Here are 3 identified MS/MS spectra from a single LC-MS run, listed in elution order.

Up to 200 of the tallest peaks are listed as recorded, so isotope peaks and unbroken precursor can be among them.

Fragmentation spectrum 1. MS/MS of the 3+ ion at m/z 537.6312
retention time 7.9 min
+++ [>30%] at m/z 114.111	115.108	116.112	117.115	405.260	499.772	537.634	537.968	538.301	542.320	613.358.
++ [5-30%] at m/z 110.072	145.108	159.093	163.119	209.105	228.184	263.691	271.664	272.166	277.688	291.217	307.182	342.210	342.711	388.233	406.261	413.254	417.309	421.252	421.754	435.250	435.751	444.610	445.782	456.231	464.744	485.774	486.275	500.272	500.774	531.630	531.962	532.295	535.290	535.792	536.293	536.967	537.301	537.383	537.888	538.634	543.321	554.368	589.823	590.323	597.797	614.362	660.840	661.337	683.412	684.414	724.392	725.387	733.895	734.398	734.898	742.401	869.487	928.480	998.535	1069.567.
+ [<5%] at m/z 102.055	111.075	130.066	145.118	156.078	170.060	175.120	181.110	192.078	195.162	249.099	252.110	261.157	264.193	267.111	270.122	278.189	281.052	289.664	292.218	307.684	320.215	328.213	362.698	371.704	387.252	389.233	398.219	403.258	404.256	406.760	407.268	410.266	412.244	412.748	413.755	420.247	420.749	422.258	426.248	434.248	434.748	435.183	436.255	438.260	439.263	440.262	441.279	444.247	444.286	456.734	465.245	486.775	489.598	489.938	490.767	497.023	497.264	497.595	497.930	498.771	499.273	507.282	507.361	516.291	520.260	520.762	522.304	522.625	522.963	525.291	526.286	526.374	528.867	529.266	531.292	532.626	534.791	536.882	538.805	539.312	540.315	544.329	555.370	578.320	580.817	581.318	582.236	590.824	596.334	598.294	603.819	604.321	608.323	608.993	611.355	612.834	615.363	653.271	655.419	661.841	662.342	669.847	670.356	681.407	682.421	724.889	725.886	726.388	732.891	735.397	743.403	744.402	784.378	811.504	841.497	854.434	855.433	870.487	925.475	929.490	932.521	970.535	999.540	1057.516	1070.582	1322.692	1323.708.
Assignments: 291.217: y1 +K[iTRAQ4plex], 405.260: y2 +N, 542.320: y3 +H, 271.664: y3^2+, 613.358: y4 +A, 307.182: y4^2+, 742.401: y5 +E, 371.704: y5^2+, 928.480: y6 +W, 464.744: y6^2+, 1057.516: y7 +E, 529.266: y7^2+, 597.797: y8^2+ +H, 417.309: b1 +[iTRAQ4plex]-K[iTRAQ4plex], 554.368: b2 +H, 277.688: b2^2+, 683.412: b3 +E, 342.210: b3^2+, 869.487: b4 +W, 435.250: b4^2+, 998.535: b5 +E, 499.772: b5^2+, 1069.567: b6 +A, 535.290: b6^2+, 603.819: b7^2+ +H, 660.840: b8^2+ +N, 387.252: y2-H2O, 388.233: y2-NH3, 525.291: y3-NH3, 596.334: y4-NH3, 724.392: y5-H2O, 362.698: y5-H2O^2+, 456.231: y6-NH3^2+, 520.260: y7-H2O^2+, 426.248: b4-H2O^2+, 490.767: b5-H2O^2+, 526.286: b6-H2O^2+, 526.374: a2, 655.419: a3, 841.497: a4, 970.535: a5, 531.630: parent-H2O^3+, 531.962: parent-NH3^3+, 537.634: parent^3+, 181.110: int AH-CO, 209.105: int AH, 249.099: int HE-H2O, 252.110: int HN, 267.111: int HE, 582.236: int HEWE, 102.055: Imm-E, 110.072: Imm-H, 159.093: Imm-W, 145.108: cleaved tag, 114.111: reporter ion, 115.108: reporter ion, 116.112: reporter ion, 117.115: reporter ion, 111.075: Imm-H isotope, 272.166: y3^2+ isotope, 278.189: b2^2+ isotope, 292.218: y1 isotope, 307.684: y4^2+ isotope, 342.711: b3^2+ isotope, 389.233: y2-NH3 isotope, 406.261: y2 isotope, 407.268: y2 2nd isotope, 435.751: b4^2+ isotope, 436.255: b4^2+ 2nd isotope, 456.734: y6-NH3^2+ isotope, 465.245: y6^2+ isotope, 500.272: b5^2+ isotope, 500.774: b5^2+ 2nd isotope, 520.762: y7-H2O^2+ isotope, 532.295: parent-NH3^3+ isotope, 532.626: parent-NH3^3+ 2nd isotope, 535.792: b6^2+ isotope, 536.293: b6^2+ 2nd isotope, 537.968: parent^3+ isotope, 538.301: parent^3+ 2nd isotope, 538.634: parent^3+ 3rd isotope, 543.321: y3 isotope, 544.329: y3 2nd isotope, 555.370: b2 isotope, 598.294: y8^2+ isotope, 604.321: b7^2+ isotope, 614.362: y4 isotope, 615.363: y4 2nd isotope, 661.337: b8^2+ isotope, 661.841: b8^2+ 2nd isotope, 662.342: b8^2+ 3rd isotope, 684.414: b3 isotope, 743.403: y5 isotope, 744.402: y5 2nd isotope, 870.487: b4 isotope, 929.490: y6 isotope, 999.540: b5 isotope, 1070.582: b6 isotope
Leading candidate: [iTRAQ4plex]-K[iTRAQ4plex]HEWEAHNK[iTRAQ4plex] - 99%
Source protein: Spectrin beta chain, non-erythrocytic 1 (SPTBN1, Q01082)
Organism: Homo sapiens

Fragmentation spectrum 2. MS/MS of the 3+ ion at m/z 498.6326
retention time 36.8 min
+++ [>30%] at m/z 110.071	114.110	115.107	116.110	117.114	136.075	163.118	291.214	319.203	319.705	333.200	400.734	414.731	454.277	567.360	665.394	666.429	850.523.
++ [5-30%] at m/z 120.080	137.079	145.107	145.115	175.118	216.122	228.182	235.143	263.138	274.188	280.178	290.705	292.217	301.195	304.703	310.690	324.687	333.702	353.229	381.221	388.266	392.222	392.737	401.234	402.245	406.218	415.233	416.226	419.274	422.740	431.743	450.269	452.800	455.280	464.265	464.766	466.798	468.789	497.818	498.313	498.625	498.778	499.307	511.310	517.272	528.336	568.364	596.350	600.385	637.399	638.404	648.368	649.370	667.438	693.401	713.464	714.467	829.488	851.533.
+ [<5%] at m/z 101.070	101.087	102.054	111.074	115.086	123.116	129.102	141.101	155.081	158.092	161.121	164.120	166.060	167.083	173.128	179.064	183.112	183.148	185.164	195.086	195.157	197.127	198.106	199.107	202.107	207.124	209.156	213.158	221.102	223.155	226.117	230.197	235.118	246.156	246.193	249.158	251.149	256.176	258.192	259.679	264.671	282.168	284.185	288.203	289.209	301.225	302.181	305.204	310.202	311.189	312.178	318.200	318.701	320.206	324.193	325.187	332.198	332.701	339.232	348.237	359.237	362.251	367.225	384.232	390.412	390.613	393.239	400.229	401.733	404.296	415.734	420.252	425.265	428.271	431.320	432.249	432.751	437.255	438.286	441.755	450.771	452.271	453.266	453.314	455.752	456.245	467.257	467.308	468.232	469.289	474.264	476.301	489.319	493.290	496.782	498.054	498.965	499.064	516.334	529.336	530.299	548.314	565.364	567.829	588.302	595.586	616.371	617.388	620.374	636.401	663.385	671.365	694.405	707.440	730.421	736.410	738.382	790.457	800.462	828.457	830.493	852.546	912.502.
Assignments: 291.214: y1 +K[iTRAQ4plex], 454.277: y2 +Y, 567.360: y3 +L, 284.185: y3^2+, 666.429: y4 +V, 829.488: y5 +Y, 528.336: b3 +[iTRAQ4plex]-RLN, 264.671: b3^2+, 665.394: b4 +H, 333.200: b4^2+, 828.457: b5 +Y, 414.731: b5^2+, 464.265: b6^2+ +V, 274.188: y1-NH3, 437.255: y2-NH3, 511.310: b3-NH3, 648.368: b4-NH3, 324.193: b4-H2O^2+, 324.687: b4-NH3^2+, 406.218: b5-NH3^2+, 455.752: b6-NH3^2+, 637.399: a4, 800.462: a5, 498.625: parent^3+, 185.164: int VL-CO, 213.158: int VL, 235.143: int YV-CO, 263.138: int YV, 110.071: Imm-H, 136.075: Imm-Y, 145.107: cleaved tag, 114.110: reporter ion, 115.107: reporter ion, 116.110: reporter ion, 117.114: reporter ion, 111.074: Imm-H isotope, 137.079: Imm-Y isotope, 292.217: y1 isotope, 325.187: b4-NH3^2+ isotope, 333.702: b4^2+ isotope, 415.233: b5^2+ isotope, 415.734: b5^2+ 2nd isotope, 455.280: y2 isotope, 464.766: b6^2+ isotope, 498.965: parent^3+ isotope, 529.336: b3 isotope, 568.364: y3 isotope, 638.404: a4 isotope, 649.370: b4-NH3 isotope, 667.438: y4 isotope, 830.493: y5 isotope
Leading candidate: [iTRAQ4plex]-RLNHYVLYK[iTRAQ4plex] - 99%
Source protein: 26S proteasome non-ATPase regulatory subunit 3 (PSMD3, O43242)
Organism: Homo sapiens

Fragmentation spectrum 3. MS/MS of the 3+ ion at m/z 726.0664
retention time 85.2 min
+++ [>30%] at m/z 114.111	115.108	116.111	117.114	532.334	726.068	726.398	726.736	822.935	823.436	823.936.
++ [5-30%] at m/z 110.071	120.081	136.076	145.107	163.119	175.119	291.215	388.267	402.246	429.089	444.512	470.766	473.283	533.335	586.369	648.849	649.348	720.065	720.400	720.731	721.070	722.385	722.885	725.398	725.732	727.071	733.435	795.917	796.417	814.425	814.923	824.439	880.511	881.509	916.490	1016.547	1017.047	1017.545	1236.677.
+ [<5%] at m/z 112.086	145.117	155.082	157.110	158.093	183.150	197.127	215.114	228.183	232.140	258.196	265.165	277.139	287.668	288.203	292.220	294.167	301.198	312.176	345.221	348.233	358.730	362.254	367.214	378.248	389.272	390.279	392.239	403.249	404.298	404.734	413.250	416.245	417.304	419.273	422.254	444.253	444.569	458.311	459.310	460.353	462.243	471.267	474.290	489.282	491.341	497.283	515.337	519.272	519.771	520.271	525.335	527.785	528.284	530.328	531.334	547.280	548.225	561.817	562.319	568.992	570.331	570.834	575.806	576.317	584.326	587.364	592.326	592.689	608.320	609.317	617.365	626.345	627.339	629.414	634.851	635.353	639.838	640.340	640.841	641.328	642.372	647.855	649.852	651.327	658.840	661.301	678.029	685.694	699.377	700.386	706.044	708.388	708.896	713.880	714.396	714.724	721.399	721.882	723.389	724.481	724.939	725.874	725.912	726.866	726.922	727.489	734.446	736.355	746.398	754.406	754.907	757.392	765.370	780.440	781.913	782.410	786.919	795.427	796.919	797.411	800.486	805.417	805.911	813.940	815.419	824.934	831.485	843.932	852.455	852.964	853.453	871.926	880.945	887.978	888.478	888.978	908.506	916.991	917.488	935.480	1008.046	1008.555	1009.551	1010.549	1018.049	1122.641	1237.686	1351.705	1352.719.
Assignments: 175.119: y1 +R, 232.140: y2 +G, 345.221: y3 +I, 402.246: y4 +G, 473.283: y5 +A, 586.369: y6 +L, 733.435: y7 +F, 880.511: y8 +F, 1009.551: y9 +E, 1122.641: y10 +L, 561.817: y10^2+, 1236.677: y11 +N, 1351.705: y12 +D, 754.406: y13^2+ +R, 822.935: y14^2+ +H, 417.304: b1 +[iTRAQ4plex]-K[iTRAQ4plex], 532.334: b2 +D, 413.250: b4^2+ +HR, 470.766: b5^2+ +D, 527.785: b6^2+ +N, 584.326: b7^2+ +L, 648.849: b8^2+ +E, 722.385: b9^2+ +F, 795.917: b10^2+ +F, 852.455: b11^2+ +L, 887.978: b12^2+ +A, 916.490: b13^2+ +G, 157.110: y1-H2O, 158.093: y1-NH3, 215.114: y2-NH3, 813.940: y14-H2O^2+, 814.425: y14-NH3^2+, 871.926: y15-NH3^2+, 404.734: b4-NH3^2+, 519.272: b6-NH3^2+, 639.838: b8-H2O^2+, 640.340: b8-NH3^2+, 786.919: b10-H2O^2+, 720.065: parent-H2O^3+, 726.068: parent^3+, 294.167: int HR, 110.071: Imm-H, 112.086: Imm-R-NH3, 120.081: Imm-F, 145.107: cleaved tag, 114.111: reporter ion, 115.108: reporter ion, 116.111: reporter ion, 117.114: reporter ion, 403.249: y4 isotope, 471.267: b5^2+ isotope, 474.290: y5 isotope, 519.771: b6-NH3^2+ isotope, 520.271: b6-NH3^2+ 2nd isotope, 528.284: b6^2+ isotope, 533.335: b2 isotope, 562.319: y10^2+ isotope, 587.364: y6 isotope, 640.841: b8-NH3^2+ isotope, 649.348: b8^2+ isotope, 649.852: b8^2+ 2nd isotope, 720.400: parent-H2O^3+ isotope, 720.731: parent-H2O^3+ 2nd isotope, 721.070: parent-H2O^3+ 3rd isotope, 722.885: b9^2+ isotope, 723.389: b9^2+ 2nd isotope, 726.398: parent^3+ isotope, 726.736: parent^3+ 2nd isotope, 727.071: parent^3+ 3rd isotope, 734.446: y7 isotope, 754.907: y13^2+ isotope, 796.417: b10^2+ isotope, 796.919: b10^2+ 2nd isotope, 797.411: b10^2+ 3rd isotope, 814.923: y14-NH3^2+ isotope, 815.419: y14-NH3^2+ 2nd isotope, 823.436: y14^2+ isotope, 823.936: y14^2+ 2nd isotope, 824.439: y14^2+ 3rd isotope, 852.964: b11^2+ isotope, 853.453: b11^2+ 2nd isotope, 881.509: y8 isotope, 888.478: b12^2+ isotope, 888.978: b12^2+ 2nd isotope, 916.991: b13^2+ isotope, 917.488: b13^2+ 2nd isotope, 1010.549: y9 isotope, 1237.686: y11 isotope, 1352.719: y12 isotope
Leading candidate: [iTRAQ4plex]-K[iTRAQ4plex]DHRDNLEFFLAGIGR - 99%
Source protein: Fatty acid synthase (FASN, P49327)
Organism: Homo sapiens

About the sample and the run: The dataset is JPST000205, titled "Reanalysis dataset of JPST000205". Sample source (organism): Homo sapiens. Sample conditions: strain: HCT116; material: cells; health: colorectal cancer; itraq mix: metastatic clone (116, 117) vs non-metastatic parent clone (114, 115). Proteolytic enzyme: trypsin. The instrument used was LTQ Orbitrap Velos.